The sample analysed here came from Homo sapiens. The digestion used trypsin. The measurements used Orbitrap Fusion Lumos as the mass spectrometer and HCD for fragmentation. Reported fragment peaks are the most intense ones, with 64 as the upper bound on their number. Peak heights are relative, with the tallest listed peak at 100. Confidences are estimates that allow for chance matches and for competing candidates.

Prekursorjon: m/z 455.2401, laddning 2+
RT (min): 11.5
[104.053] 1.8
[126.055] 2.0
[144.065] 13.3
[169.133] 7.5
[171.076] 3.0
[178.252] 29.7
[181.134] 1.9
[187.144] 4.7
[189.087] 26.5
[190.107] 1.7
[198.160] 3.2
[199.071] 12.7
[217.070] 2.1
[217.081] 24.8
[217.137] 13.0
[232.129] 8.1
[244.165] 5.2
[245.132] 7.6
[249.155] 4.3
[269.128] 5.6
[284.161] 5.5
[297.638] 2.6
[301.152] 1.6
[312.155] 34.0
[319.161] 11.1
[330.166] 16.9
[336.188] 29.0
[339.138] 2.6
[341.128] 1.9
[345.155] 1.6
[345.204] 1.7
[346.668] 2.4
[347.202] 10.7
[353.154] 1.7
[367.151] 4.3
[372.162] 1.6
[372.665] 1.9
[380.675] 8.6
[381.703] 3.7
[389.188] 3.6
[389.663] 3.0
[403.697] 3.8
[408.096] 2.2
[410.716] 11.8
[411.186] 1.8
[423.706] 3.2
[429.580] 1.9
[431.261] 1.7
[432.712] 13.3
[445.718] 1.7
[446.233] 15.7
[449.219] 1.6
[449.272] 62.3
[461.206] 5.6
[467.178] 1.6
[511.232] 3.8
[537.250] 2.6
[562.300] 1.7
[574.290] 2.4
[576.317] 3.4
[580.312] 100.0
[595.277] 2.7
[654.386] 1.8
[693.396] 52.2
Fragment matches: no ion series assigned
Peptide call: unassigned